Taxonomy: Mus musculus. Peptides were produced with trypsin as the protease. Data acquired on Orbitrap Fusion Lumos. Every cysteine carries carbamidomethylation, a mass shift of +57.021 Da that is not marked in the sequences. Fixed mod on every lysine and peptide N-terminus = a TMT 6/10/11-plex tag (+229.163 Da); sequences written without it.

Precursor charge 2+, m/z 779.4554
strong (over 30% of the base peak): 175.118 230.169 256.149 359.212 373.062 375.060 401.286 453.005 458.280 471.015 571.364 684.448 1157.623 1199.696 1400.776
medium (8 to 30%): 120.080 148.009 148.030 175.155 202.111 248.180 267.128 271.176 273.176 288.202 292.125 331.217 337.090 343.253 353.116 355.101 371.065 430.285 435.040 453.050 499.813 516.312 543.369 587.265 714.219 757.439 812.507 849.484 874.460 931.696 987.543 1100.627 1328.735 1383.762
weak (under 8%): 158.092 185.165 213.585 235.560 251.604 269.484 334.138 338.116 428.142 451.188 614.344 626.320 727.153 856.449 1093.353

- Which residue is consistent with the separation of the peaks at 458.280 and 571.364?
  The gap is 113.084, which matches leucine or isoleucine (L/I), residue mass 113.084.

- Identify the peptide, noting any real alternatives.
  {"EVIIQTEDIIR": "99%"}

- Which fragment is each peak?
  y1 (175.118) | y2 (288.202) | y3 (401.286) | y4 (516.312) | y7 (874.460) | y8 (987.543) | y9 (1100.627) | y10 (1199.696) | b1 (359.212) | b2 (458.280) | b3 (571.364) | b4 (684.448) | b5 (812.507) | b8 (1157.623) | y1-NH3 (158.092) | y2-NH3 (271.176) | y7-H2O (856.449) | a1 (331.217) | a2 (430.285) | a3 (543.369) | whole tag (230.169)

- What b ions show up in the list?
  b1, b2, b3, b4, b5 and b8.

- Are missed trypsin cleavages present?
  No missed cleavages.